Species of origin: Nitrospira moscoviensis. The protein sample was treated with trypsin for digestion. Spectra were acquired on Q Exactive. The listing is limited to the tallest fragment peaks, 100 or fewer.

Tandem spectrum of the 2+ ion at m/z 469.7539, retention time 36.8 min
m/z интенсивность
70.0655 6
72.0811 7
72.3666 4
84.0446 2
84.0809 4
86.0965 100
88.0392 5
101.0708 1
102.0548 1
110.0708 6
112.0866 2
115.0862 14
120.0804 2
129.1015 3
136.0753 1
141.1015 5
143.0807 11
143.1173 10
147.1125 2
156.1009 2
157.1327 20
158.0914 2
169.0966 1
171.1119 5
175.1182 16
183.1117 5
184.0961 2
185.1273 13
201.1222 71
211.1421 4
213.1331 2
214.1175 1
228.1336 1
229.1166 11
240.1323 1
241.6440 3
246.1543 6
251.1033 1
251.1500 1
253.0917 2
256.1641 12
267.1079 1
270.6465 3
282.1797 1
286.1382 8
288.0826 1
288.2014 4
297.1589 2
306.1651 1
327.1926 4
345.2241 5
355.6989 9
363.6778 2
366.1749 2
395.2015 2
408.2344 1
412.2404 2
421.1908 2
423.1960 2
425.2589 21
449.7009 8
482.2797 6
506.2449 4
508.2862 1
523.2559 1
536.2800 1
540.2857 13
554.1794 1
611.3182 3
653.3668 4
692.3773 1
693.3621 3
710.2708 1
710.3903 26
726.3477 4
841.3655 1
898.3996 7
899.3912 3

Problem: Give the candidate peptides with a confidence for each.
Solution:
  DLGLDHIR [0.99]

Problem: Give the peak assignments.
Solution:
m/z 86.0965: imm. L/I
m/z 88.0392: a1
m/z 110.0708: imm. H
m/z 112.0866: imm. R-17
m/z 143.1173: LG-28 internal
m/z 158.0914: y1-17
m/z 171.1119: LG internal
m/z 175.1182: y1
m/z 201.1222: a2
m/z 229.1166: b2
m/z 251.1500: HI internal
m/z 253.0917: DH internal
m/z 270.6465: y4^2
m/z 286.1382: b3
m/z 288.2014: y2
m/z 355.6989: y6^2
m/z 366.1749: LDH internal
m/z 408.2344: y3-17
m/z 412.2404: y7^2
m/z 423.1960: GLDH internal
m/z 425.2589: y3
m/z 523.2559: y4-17
m/z 540.2857: y4
m/z 653.3668: y5
m/z 692.3773: y6-18
m/z 693.3621: y6-17
m/z 710.3903: y6
Likely interfering peptide: AALAALGDDEHVAR, charge 3, m/z 470.24; its peaks: b2 143.0807, y2 246.1543, b3 256.1641, y3 345.2241, y4 482.2797, y5 611.3182, y6 726.3477, y8 898.3996